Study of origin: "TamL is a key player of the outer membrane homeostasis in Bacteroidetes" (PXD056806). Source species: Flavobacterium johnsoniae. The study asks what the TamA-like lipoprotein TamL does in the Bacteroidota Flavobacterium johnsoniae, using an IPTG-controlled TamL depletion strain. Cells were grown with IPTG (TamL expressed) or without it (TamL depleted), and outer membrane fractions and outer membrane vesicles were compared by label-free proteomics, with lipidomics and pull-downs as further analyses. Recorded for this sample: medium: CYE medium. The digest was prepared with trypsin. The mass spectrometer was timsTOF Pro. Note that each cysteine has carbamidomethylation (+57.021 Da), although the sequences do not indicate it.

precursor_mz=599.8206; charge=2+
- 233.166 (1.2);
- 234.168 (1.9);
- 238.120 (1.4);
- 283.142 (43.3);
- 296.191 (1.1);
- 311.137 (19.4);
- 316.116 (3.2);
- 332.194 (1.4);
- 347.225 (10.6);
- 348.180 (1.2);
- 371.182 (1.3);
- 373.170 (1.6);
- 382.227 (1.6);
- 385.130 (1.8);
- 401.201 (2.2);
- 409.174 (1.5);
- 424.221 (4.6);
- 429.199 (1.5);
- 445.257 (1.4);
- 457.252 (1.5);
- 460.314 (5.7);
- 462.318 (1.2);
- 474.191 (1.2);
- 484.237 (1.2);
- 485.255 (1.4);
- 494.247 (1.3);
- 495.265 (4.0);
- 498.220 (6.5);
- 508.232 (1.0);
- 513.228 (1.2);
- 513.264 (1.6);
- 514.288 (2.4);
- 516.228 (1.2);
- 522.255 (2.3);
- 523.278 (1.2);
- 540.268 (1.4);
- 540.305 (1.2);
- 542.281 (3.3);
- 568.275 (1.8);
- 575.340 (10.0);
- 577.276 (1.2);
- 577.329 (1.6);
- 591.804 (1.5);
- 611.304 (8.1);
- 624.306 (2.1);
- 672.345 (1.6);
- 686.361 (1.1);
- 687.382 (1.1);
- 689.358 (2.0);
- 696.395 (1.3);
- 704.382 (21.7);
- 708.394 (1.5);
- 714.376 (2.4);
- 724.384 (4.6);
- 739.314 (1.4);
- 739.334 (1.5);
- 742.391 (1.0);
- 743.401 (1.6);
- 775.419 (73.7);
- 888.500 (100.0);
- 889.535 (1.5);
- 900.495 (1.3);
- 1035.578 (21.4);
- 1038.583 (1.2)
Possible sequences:
1) YFLAEDLSIK, very high, 99%
Modifications: none
Molecular formula: C57H87N11O17
Calculated monoisotopic mass: 1197.6281 Da
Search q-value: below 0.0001
Precursor neutral mass: 1197.627 Da
Order taken from the database: S8-K10
Assignments:
* 347.225 = y3
* 460.314 = y4
* 575.340 = y5
* 704.382 = y6
* 775.419 = y7
* 888.500 = y8
* 1035.578 = y9
* 311.137 = b2
* 424.221 = b3
* 495.265 = b4
* 624.306 = b5
* 739.334 = b6
* 686.361 = y6-H2O
* 283.142 = a2
* 316.116 = internal AED
* 332.194 = internal FLA
* 429.199 = internal LAED